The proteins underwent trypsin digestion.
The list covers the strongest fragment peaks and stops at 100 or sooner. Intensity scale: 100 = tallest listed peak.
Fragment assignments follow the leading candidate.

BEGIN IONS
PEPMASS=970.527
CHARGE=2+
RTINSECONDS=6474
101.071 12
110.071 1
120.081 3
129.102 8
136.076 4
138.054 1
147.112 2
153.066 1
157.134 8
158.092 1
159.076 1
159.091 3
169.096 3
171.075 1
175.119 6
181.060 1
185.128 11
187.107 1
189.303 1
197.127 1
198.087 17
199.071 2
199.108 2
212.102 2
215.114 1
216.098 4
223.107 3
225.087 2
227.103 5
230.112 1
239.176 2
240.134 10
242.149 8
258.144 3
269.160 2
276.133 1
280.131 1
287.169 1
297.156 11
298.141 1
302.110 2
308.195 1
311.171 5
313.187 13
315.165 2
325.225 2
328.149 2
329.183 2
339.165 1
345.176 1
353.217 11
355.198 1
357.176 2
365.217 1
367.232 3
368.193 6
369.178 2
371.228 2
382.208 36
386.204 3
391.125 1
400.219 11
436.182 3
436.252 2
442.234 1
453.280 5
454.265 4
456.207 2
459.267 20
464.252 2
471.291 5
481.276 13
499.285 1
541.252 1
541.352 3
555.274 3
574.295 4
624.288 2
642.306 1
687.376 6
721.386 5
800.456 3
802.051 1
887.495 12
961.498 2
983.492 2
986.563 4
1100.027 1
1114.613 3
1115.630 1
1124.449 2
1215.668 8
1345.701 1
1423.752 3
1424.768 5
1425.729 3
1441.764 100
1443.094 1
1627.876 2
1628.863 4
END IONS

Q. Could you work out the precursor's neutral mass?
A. With 1.00728 as the proton mass, (m/z − 1.00728) × 2 = 1939.039 Da.

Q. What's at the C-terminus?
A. Arginine (R)

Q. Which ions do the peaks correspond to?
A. 175.119 -> y1 +R; 459.267 -> y4 +NGL; 574.295 -> y5 +D; 687.376 -> y6 +L; 800.456 -> y7 +I; 887.495 -> y8 +S; 986.563 -> y9 +V; 1114.613 -> y10 +Q; 1215.668 -> y11 +T; 1441.764 -> y13 +PE; 721.386 -> y13^2; 1627.876 -> y15 +SV; 185.128 -> b2 +AL; 313.187 -> b3 +Q; 400.219 -> b4 +S; 499.285 -> b5 +V; 158.092 -> y1-NH3; 1423.752 -> y13-H2O; 382.208 -> b4-H2O; 481.276 -> b5-H2O; 157.134 -> a2; 471.291 -> a5; 169.096 -> int. SV-H2O; 187.107 -> int. SV; 197.127 -> int. VP; 198.087 -> int. QS-H2O; 199.108 -> int. PE-CO; 212.102 -> int. TQ-H2O; 216.098 -> int. QS; 227.103 -> int. PE; 230.112 -> int. TQ; 242.149 -> int. LQ; 297.156 -> int. QSV-H2O; 311.171 -> int. LQS-H2O; 315.165 -> int. QSV; 328.149 -> int. PET; 329.183 -> int. LQS; 456.207 -> int. PETQ; 555.274 -> int. PETQV; 642.306 -> int. PETQVS; 101.071 -> imm Q

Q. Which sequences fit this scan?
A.
1. ALQSVPETQVSILDNGLR	secure

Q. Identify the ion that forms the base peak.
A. The signal at m/z 1441.764 is annotated y13: the last 13 residues (PETQVSILDNGLR), charge 1+.

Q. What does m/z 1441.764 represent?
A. m/z 1441.764 is due to y13, that is, the last 13 residues (PETQVSILDNGLR), charge 1+.